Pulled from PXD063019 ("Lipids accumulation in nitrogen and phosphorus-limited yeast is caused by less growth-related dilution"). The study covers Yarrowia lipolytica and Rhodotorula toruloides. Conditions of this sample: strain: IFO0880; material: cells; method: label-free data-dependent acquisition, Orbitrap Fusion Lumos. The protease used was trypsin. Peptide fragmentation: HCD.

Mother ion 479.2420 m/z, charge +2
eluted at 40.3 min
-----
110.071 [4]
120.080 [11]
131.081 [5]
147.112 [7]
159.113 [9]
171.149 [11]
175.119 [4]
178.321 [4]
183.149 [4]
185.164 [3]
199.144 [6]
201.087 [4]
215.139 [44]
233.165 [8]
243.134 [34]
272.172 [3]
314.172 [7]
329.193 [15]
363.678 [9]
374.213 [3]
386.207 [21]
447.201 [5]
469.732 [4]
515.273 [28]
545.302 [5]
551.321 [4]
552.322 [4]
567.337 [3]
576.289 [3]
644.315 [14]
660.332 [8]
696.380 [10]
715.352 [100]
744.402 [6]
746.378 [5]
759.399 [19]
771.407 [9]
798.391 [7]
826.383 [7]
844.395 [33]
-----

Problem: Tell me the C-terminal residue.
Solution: Arginine, written R.

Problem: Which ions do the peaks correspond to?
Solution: 175.12 = y1, 272.17 = y2, 329.19 = y3, 515.27 = y4, 644.32 = y5, 715.35 = y6, 844.40 = y7, 243.13 = b2, 314.17 = b3, 826.38 = y7-H2O, 215.14 = a2, 201.09 = internal-EA

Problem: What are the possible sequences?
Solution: LEAEWGPR, probability 99%

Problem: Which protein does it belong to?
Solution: Uncharacterized protein (FGENESH: predicted gene_1.381, A0A0K3C7R3, Rhodotorula toruloides), residues 343 to 350.

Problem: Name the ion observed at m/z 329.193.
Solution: Identity of m/z 329.193: y3 - the last 3 residues (GPR), charge 1+.

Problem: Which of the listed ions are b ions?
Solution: b2 and b3.

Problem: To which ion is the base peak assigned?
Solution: m/z 715.352 is assigned as y6, that is, the last 6 residues (AEWGPR), charge 1+.